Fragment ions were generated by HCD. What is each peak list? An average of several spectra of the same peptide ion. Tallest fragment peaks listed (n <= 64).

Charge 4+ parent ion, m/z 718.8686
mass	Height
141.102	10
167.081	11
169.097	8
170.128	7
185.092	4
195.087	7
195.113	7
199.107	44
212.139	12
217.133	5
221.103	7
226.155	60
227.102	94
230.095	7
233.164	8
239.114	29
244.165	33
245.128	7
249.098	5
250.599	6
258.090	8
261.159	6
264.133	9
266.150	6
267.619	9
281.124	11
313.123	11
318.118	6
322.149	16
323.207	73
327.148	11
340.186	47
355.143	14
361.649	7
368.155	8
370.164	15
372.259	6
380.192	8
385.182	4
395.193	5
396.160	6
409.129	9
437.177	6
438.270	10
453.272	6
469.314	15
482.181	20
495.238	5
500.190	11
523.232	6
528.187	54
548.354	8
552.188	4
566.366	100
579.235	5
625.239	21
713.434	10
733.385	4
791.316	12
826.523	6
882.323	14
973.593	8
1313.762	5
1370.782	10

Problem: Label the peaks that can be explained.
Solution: 244.165 (y2+ +PK); 372.259 (y3+ +K); 469.314 (y4+ +P); 566.366 (y5+ +P); 713.434 (y6+ +F); 826.523 (y7+ +L); 973.593 (y8+ +F); 1313.762 (y12+); 1370.782 (y13+ +G); 239.114 (b2+ +TH); 368.155 (b3+ +T[Formyl]); 528.187 (b4+ +C[Carbamidomethyl]); 625.239 (b5+ +P); 313.123 (b5++); 361.649 (b6++ +P); 882.323 (b7+ +C[Carbamidomethyl]); 226.155 (y2-H2O+); 221.103 (b2-H2O+); 500.190 (a4+); 266.150 (PAP internal); 323.207 (PPK internal); 340.186 (PEL internal); 355.143 (C[Carbamidomethyl]PP internal); 395.193 (PAPE internal); 453.272 (PELL internal); 523.232 (PPC[Carbamidomethyl]PA internal)

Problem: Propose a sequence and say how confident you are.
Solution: THT[Formyl]C[Carbamidomethyl]PPC[Carbamidomethyl]PAPELLGGPSVFLFPPKPK [95%]

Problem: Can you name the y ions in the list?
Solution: y2, y3, y4, y5, y6, y7, y8, y12 and y13.

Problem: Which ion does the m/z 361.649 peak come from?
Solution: mz=361.649; ion=b6++; description=the first 6 residues (THTCPP), charge 2+

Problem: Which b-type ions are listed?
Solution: b2, b3, b4, b5, b6 and b7.